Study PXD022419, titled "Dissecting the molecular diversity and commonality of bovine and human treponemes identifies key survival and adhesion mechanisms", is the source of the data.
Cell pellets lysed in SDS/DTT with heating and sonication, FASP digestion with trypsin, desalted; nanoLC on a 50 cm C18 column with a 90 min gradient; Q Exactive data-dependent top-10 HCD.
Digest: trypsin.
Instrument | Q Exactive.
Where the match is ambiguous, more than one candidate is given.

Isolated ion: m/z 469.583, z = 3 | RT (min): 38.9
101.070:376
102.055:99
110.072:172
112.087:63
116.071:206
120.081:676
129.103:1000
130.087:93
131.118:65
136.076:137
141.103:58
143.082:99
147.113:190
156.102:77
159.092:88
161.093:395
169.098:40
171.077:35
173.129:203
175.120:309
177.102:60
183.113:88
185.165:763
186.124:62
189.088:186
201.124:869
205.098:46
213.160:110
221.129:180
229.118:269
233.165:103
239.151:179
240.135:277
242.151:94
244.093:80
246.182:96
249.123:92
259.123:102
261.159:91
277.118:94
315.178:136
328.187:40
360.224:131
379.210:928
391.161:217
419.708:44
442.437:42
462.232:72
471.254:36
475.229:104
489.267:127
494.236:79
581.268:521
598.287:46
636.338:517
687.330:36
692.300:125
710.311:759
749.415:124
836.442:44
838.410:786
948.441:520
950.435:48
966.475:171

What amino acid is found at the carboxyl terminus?
Arginine, symbol R.

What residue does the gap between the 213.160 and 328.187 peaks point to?
The observed gap, 115.027, agrees with the residue mass of aspartate (D), 115.027.

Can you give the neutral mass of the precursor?
Neutral mass: 1405.727 Da; formula: (m/z − 1.00728) × 3.

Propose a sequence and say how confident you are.
1. VLDIQKESDGFR [0.99]

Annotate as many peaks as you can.
175.120: y1 | 379.210: y3 | 494.236: y4 | 581.268: y5 | 710.311: y6 | 838.410: y7 | 419.708: y7++ | 966.475: y8 | 213.160: b2 | 328.187: b3 | 692.300: y6-H2O | 475.229: y8-NH3++ | 185.165: a2 | 177.102: int(GF-CO) | 201.124: int(LD-CO) | 205.098: int(GF) | 229.118: int(LD) | 242.151: int(IQ) | 101.070: immonium Q | 102.055: immonium E | 112.087: immonium R-NH3 | 120.081: immonium F

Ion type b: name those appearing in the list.
b2 and b3.

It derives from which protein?
FAD dependent oxidoreductase (FUT82_04420, A0A0B7GTD3, Treponema phagedenis), residues 172 to 183.

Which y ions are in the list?
y1, y3, y4, y5, y6, y7 and y8.

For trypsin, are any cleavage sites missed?
The number of missed sites is 1: after K6.